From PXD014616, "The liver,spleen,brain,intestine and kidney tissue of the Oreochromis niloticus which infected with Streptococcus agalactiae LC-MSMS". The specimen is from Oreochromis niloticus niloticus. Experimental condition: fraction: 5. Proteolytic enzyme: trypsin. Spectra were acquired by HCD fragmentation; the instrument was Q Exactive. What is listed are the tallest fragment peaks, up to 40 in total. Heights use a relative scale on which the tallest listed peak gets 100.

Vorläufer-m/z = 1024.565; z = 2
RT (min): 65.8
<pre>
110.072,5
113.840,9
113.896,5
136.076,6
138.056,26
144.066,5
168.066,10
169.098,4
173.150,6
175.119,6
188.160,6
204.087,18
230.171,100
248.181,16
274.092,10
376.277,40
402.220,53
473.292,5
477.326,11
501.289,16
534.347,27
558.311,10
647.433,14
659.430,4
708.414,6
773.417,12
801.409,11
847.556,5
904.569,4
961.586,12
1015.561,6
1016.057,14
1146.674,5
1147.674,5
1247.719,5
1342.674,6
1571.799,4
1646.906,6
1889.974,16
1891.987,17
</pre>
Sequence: (+229.16)-GDVGGWTGQGGSLLGTK(+229.16)
Certainty: confident
Lower-ranked matches: none in contention
Modifications: a TMT 6/10/11-plex tag on the N-terminus and a TMT 6/10/11-plex tag on K17 | Molecular formula: C84[13C]8H148N22[15N]2O28 | Calculated mass: 2047.1104 Da | Explained intensity: 67% | Bond coverage: 12 of 16 | Termini: one end was not made by the enzyme | Stretches of unproven order: G1-D2, G5-W6, G8-Q9, S12-L13
Annotated peaks: {"y1": 376.277, "y2": 477.326, "y3": 534.347, "y4": 647.433, "y6": 847.556, "y7": 904.569, "y8": 961.586, "y10": 1146.674, "y11": 1247.719, "y15": 1646.906, "b2": 402.220, "b3": 501.289, "b4": 558.311, "b6": 801.409, "b15": 1571.799, "a3": 473.292, "a6": 773.417, "precursor-H2O++": 1015.561, "precursor-NH3++": 1016.057, "tag ion": 230.171, "y10 13C": 1147.674}